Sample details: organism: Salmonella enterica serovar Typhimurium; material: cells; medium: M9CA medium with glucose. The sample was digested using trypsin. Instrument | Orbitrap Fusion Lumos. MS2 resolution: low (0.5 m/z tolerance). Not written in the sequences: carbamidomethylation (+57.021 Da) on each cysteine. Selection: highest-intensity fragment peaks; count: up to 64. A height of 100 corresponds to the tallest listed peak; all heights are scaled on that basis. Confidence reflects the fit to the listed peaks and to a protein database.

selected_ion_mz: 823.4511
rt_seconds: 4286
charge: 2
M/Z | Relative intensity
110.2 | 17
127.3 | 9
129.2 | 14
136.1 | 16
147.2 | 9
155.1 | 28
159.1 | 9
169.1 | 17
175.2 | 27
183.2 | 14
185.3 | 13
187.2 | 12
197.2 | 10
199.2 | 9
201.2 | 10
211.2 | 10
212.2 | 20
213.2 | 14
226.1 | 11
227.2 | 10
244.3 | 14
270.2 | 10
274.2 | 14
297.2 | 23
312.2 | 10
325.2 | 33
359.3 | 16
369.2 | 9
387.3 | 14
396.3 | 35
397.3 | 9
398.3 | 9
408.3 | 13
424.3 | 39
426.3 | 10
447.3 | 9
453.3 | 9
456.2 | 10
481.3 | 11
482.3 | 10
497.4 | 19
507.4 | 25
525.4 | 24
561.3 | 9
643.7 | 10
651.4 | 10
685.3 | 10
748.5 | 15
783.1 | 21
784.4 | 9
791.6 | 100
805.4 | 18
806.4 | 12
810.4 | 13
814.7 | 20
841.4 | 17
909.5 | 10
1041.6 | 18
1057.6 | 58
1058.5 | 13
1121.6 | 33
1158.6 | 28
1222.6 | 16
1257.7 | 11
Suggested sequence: (+26)-KGIVTPEM(ox)EFIAIR (55%)
Measured neutral mass: 1644.888 Da
Annotated peaks: 424.3 -> b4+; 396.3 -> a4+; 1121.6 -> y9+; 325.2 -> b3+; 155.1 -> b1+; 175.2 -> y1+; 507.4 -> b5-H2O+; 525.4 -> b5+; 297.2 -> a3+; 814.7 -> prec-H2O++; 212.2 -> b2+; 497.4 -> a5+; 1222.6 -> y10+; 359.3 -> y3+; 748.5 -> y6+; 270.2 -> y2-H2O+; 561.3 -> y9++